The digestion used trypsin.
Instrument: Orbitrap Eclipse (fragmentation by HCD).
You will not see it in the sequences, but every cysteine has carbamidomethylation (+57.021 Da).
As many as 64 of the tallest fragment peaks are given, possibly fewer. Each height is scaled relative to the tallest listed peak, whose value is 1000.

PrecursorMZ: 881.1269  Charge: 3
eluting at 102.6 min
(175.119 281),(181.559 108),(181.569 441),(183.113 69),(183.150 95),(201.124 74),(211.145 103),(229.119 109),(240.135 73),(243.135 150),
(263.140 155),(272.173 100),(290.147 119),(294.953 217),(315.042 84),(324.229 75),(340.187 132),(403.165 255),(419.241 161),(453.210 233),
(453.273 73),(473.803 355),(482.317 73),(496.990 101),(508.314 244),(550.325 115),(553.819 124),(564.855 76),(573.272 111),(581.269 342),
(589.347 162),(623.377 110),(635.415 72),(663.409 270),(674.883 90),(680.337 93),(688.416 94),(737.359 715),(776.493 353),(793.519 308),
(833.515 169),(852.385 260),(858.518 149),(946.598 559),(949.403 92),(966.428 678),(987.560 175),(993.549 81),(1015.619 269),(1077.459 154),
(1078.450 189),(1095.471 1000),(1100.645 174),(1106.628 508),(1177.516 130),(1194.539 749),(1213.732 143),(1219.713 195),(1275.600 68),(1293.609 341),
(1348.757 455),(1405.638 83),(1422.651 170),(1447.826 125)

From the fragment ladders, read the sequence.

In neutral form, the 3+ precursor at m/z 881.1269 has a mass of 2640.359 Da.

y series, read from the C-terminus, starting from water plus a proton (19.018):
y1 175.119: +156.101 = R
y2 290.147: +115.028 = D
y3 453.210: +163.063 = Y
y4 581.269: +128.059 = Q
y5 680.337: +99.068 = V
y6 737.359: +57.022 = G
y7 852.385: +115.026 = D
y8 966.428: +114.043 = N
y9 1095.471: +129.043 = E
y10 1194.539: +99.068 = V
y11 1293.609: +99.070 = V
y12 1422.651: +129.042 = E
Going from the last y ion to the whole peptide (MH+): 1218.72 = a stretch of undetermined residues

b ladder from the N-terminus, baseline proton = 1.007:
b2 211.145: +210.138 = a gap that fits L/I + P (order open)
b3 324.229: +113.084 = L/I
b5 550.325: +226.096 = a gap that fits E + P (order open)
b6 663.409: +113.084 = L/I
b7 776.493: +113.084 = L/I
b? 946.598: +170.105 = a gap that fits A + V, or G + L/I (order open)
b? 1106.628: +160.030 = C(+57.02)
b? 1219.713: +113.085 = L/I
b? 1348.757: +129.044 = E
b? 1447.826: +99.069 = V

That gives (210.138 Da)L(226.096 Da)LL(170.105 Da)CLEVVENDGVQYDR; these steps do not settle the rest. Any L could be I.

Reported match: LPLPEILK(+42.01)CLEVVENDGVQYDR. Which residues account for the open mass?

- LP: calculated 210.137, observed 210.138
- PE: calculated 226.095, observed 226.096
- K(+42.01): calculated 170.106, observed 170.105
Total: 2640.347 Da calculated, 2640.359 Da from the precursor.

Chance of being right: 95%
Fragment assignments: 175.119 is y1; 290.147 is y2; 453.210 is y3; 581.269 is y4; 680.337 is y5; 737.359 is y6; 852.385 is y7; 966.428 is y8; 1095.471 is y9; 1194.539 is y10; 1293.609 is y11; 1422.651 is y12; 211.145 is b2; 324.229 is b3; 550.325 is b5; 663.409 is b6; 776.493 is b7; 946.598 is b8; 473.803 is b8++; 1106.628 is b9; 553.819 is b9++; 1219.713 is b10; 1348.757 is b11; 674.883 is b11++; 1447.826 is b12; 949.403 is y8-NH3; 1077.459 is y9-H2O; 1078.450 is y9-NH3; 1177.516 is y10-NH3; 1275.600 is y11-H2O; 1405.638 is y12-NH3; 183.150 is a2; 635.415 is a6; 201.124 is internal EV-CO; 229.119 is internal EV; 243.135 is internal EI; 340.187 is internal LPE; 403.165 is internal CLE; 453.273 is internal LPEI; 573.272 is internal K(+42.01)CLE; 623.377 is internal PEILK(+42.01)